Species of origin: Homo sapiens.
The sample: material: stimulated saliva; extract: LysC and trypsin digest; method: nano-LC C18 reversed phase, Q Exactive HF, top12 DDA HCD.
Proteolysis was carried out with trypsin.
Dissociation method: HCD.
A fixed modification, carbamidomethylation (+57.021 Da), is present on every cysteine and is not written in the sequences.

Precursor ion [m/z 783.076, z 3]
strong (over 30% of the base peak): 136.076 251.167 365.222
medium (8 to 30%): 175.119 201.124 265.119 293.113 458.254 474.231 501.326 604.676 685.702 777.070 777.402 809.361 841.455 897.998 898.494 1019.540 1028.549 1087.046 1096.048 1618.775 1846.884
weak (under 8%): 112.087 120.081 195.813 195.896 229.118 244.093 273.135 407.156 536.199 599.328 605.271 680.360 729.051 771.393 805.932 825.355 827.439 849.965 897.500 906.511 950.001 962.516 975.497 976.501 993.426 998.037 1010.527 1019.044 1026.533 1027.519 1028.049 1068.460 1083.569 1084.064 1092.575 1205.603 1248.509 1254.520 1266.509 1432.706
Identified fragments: 112.087 -> imm(R-NH3), 136.076 -> imm(Y), 175.119 -> y1, 201.124 -> internal VE-CO, 229.118 -> internal VE, 244.093 -> internal EN, 251.167 -> y4^2, 265.119 -> a2, 293.113 -> b2, 365.222 -> y6^2, 407.156 -> b3, 458.254 -> y8^2, 501.326 -> y4, 536.199 -> b4, 599.328 -> y5-NH3, 685.702 -> y18^3, 777.070 -> precursor-H2O^3, 777.402 -> precursor-NH3^3, 805.932 -> y14-NH3^2, 827.439 -> y7-NH3, 841.455 -> y15-NH3^2, 849.965 -> y15^2, 897.500 -> y8-H2O, 897.998 -> y16-NH3^2, 898.494 -> y16-NH3^2 iso1, 906.511 -> y16^2, 962.516 -> y17-NH3^2, 1019.044 -> y18-H2O^2, 1019.540 -> y18-NH3^2, 1026.533 -> y9-H2O, 1027.519 -> y9-NH3, 1028.049 -> y18^2, 1028.549 -> y18^2 iso1, 1083.569 -> y19-H2O^2, 1084.064 -> y19-NH3^2, 1087.046 -> b19^2, 1092.575 -> y19^2, 1432.706 -> b12, 1618.775 -> b14, 1846.884 -> b16
Peptide: YENELALRQSVEADIN[Deamidated]GLRR
Match confidence: very likely, 90%
PTMs: deamidation on N16; Explained intensity: 81%; Bonds covered: 9 of 19; Protein's organism: Homo sapiens; Order not shown by the fragments: A6-E12, A13-D14, I15-N16, G17-R19